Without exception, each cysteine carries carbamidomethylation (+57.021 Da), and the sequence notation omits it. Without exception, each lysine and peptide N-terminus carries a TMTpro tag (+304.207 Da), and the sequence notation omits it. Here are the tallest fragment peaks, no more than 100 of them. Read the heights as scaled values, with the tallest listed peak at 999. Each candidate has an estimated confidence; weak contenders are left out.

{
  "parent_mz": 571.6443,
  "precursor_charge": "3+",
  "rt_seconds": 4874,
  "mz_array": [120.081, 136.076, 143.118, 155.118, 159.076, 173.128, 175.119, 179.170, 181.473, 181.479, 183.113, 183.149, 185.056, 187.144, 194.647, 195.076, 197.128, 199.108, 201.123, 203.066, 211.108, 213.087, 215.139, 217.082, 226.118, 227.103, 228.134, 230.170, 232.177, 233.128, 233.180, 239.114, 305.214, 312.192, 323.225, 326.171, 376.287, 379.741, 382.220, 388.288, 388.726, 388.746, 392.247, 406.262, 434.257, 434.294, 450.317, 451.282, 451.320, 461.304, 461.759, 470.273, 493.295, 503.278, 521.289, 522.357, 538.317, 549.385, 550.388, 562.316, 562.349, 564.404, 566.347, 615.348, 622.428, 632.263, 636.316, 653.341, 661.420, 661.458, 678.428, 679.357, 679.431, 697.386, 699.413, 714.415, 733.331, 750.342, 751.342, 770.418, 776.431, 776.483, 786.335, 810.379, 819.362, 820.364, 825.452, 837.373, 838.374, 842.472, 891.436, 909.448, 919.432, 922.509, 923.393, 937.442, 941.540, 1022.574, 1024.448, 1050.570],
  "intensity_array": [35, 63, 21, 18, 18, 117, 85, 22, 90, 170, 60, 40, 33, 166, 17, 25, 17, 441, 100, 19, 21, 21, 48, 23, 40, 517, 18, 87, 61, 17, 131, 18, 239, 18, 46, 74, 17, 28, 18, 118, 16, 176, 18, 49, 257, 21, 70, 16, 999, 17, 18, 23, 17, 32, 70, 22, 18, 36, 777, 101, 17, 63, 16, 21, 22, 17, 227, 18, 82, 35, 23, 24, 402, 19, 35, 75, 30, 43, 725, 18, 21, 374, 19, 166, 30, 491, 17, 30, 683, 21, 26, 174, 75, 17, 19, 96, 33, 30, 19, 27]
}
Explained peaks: y1+ (451.320); y2+ (550.388); y3+ (679.431); y4+ (776.483); y4++ (388.746); b1+ (434.257); b2+ (521.289); b3+ (636.316); b4+ (751.342); b5+ (838.374); b6+ (937.442); y1-NH3+ (434.294); y3-H2O+ (661.420); y4-H2O++ (379.741); b2-H2O+ (503.278); b4-H2O+ (733.331); b5-H2O+ (820.364); b6-H2O+ (919.432); a1+ (406.262); a2+ (493.295); a5+ (810.379); a6+ (909.448); int. SN[+0.9840]-H2O (185.056); int. VP (197.128); int. PE-CO (199.108); int. SN[+0.9840] (203.066); int. PE (227.103); int. VPE (326.171); intact tag (305.214)
Peptide matches:
- ESN[+0.9840]DSVPEVK: 0.99
PTMs: deamidation on N3
Monoisotopic mass: 1711.9125 Da
Backbone bonds with an ion: 9 of 9
Source protein: Hydroxysteroid dehydrogenase-like protein 2 (Hsdl2, Q2TPA8)
Location: 286-295
Taxon: Mus musculus
Precursor neutral mass: 1711.911 Da
Order not fixed by the main ion series: none

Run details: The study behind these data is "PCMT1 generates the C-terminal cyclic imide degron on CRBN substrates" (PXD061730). Species in the dataset: Homo sapiens and Mus musculus. Sample details: run type: fraction series; material: hippocampus; tmt channels: wild type and Crbn knockout mice (4 each); fraction: 4. Peptides were generated by digestion with trypsin. Run on Orbitrap Eclipse, fragmented with HCD.